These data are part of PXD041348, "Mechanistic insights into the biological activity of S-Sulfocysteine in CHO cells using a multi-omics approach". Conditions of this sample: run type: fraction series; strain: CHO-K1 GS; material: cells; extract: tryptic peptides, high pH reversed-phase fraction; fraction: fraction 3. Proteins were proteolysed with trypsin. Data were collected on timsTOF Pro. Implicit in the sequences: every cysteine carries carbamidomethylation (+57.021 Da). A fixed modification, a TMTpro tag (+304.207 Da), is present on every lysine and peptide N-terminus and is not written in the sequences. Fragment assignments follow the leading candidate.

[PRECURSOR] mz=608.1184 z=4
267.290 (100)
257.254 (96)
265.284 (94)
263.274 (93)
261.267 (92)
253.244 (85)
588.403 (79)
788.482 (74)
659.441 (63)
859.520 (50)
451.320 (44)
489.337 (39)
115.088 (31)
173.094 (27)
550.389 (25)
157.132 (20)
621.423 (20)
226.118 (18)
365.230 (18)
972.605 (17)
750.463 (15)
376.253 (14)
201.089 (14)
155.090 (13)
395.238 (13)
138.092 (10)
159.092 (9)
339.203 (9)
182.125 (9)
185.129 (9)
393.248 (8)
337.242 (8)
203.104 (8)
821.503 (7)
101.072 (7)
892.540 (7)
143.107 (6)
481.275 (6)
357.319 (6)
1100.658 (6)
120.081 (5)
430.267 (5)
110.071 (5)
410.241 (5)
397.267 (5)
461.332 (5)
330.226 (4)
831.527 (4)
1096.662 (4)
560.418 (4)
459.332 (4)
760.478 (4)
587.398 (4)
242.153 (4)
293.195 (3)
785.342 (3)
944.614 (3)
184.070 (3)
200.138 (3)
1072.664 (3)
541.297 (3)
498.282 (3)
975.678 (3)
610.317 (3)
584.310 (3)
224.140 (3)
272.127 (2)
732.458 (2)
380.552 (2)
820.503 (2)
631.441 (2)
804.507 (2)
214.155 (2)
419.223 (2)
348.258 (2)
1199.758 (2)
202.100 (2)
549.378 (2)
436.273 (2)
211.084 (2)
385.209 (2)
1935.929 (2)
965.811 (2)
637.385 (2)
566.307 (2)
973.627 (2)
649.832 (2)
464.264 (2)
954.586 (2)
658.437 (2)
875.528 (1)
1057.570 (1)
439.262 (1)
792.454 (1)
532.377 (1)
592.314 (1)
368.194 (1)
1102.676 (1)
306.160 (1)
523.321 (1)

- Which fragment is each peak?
  101.07: Imm-Q, 339.20: int(PQL), 348.26: a1, 376.25: b1, 385.21: int(AEAL), 410.24: int(PQLA), 451.32: y1, 481.28: int(PQLAA), 489.34: b2, 532.38: y2-H2O, 550.39: y2, 588.40: b3, 610.32: int(PQLAAE), 621.42: y3, 631.44: a4, 659.44: b4, 732.46: y4-H2O, 750.46: y4, 788.48: b5, 821.50: y5, 831.53: a6, 859.52: b6, 892.54: y6, 944.61: a7, 954.59: b7-H2O, 972.61: b7, 1072.66: a8, 1100.66: b8

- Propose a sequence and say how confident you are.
  ALVAEALQVPQLAAEAVK [0.99]

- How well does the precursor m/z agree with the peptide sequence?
  The computed m/z is 608.1210; the error is therefore -4.3 ppm.